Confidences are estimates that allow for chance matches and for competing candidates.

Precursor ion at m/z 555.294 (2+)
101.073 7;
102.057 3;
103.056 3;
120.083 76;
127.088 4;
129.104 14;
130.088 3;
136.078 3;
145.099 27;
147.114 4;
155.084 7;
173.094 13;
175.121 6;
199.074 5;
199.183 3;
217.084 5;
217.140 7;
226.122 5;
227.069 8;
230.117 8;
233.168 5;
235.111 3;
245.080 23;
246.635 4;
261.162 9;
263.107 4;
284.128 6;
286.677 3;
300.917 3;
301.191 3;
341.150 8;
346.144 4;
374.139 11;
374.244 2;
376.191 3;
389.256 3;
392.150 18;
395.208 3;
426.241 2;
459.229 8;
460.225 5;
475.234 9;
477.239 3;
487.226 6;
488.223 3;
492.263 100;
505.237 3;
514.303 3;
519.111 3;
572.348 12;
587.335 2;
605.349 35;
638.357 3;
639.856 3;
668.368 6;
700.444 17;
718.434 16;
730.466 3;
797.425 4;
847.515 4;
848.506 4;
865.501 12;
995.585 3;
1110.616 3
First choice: EDFLLPGYR (probable)
Mods: none
Elemental formula: C52H76N12O15
Cleavages seen: 6 of 8
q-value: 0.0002
Residues whose order the peaks leave open: E1-D2, G7-Y8
Ion assignments:
| m/z | ion |
|---|---|
| 102.057 | a1 |
| 120.083 | imm. F |
| 127.088 | int. PG-CO |
| 136.078 | imm. Y |
| 155.084 | int. PG |
| 175.121 | y1 |
| 217.084 | a2 |
| 227.069 | b2-H2O |
| 233.168 | int. FL-CO |
| 235.111 | int. DF-CO |
| 245.080 | b2 |
| 246.635 | y4 2+ |
| 261.162 | int. FL |
| 263.107 | int. DF |
| 374.139 | b3-H2O |
| 376.191 | int. DFL |
| 392.150 | b3 |
| 395.208 | y3 |
| 475.234 | y4-NH3 |
| 477.239 | a4 |
| 487.226 | b4-H2O |
| 492.263 | y4 |
| 505.237 | b4 |
| 605.349 | y5 |
| 718.434 | y6 |
| 865.501 | y7 |
Likely co-fragmented peptide: KTAGVGPADFFPTLNK [z=3] - y1 147.114, b3 301.191, y3 374.244, b6 514.303, y5 572.348, b9 797.425

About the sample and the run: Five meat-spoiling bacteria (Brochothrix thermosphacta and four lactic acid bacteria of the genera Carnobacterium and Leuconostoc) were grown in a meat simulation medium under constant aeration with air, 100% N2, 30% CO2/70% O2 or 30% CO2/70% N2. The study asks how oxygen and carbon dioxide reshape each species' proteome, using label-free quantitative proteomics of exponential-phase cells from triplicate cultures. Sample details: material: bacterial cells; medium: meat simulation medium; time: exponential growth phase. The peptides come from proteins digested with trypsin. Data were collected with HCD fragmentation on Q Exactive HF-X.